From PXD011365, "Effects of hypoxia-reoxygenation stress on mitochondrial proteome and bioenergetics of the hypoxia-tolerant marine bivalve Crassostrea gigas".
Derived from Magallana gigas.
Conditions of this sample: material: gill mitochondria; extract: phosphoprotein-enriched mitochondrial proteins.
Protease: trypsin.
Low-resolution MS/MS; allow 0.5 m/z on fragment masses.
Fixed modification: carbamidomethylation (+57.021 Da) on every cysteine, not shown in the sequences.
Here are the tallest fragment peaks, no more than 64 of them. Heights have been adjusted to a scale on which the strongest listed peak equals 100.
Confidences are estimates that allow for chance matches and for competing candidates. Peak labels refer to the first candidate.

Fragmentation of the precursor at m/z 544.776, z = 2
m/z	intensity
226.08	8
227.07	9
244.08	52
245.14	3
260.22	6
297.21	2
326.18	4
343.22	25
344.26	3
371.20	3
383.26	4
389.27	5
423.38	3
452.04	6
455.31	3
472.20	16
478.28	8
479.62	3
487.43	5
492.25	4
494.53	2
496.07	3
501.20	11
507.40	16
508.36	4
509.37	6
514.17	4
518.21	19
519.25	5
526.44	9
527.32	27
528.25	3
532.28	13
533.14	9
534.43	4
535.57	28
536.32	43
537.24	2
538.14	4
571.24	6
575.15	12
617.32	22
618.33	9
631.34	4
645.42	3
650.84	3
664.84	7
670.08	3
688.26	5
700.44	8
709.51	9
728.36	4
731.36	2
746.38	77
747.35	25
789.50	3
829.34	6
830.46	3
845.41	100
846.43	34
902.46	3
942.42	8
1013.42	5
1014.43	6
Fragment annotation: 260.22 [y2 +LK], 389.27 [y3 +E], 518.21 [y4 +E], 617.32 [y5 +V], 746.38 [y6 +E], 845.41 [y7 +V], 244.08 [b2 +DQ], 343.22 [b3 +V], 472.20 [b4 +E], 571.24 [b5 +V], 700.44 [b6 +E], 829.34 [b7 +E], 942.42 [b8 +L], 371.20 [y3-H2O], 501.20 [y4-NH3], 728.36 [y6-H2O], 226.08 [b2-H2O], 227.07 [b2-NH3], 326.18 [b3-NH3], 535.57 [prec-H2O++], 519.25 [y4 isotope], 618.33 [y5 isotope], 747.35 [y6 isotope], 830.46 [b7 isotope], 846.43 [y7 isotope]
What it could be:
* DQVEVEELK	confident, 99%
PTMs: none
Elemental formula: C46H77N11O19
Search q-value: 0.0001
Order taken from the database: D1-Q2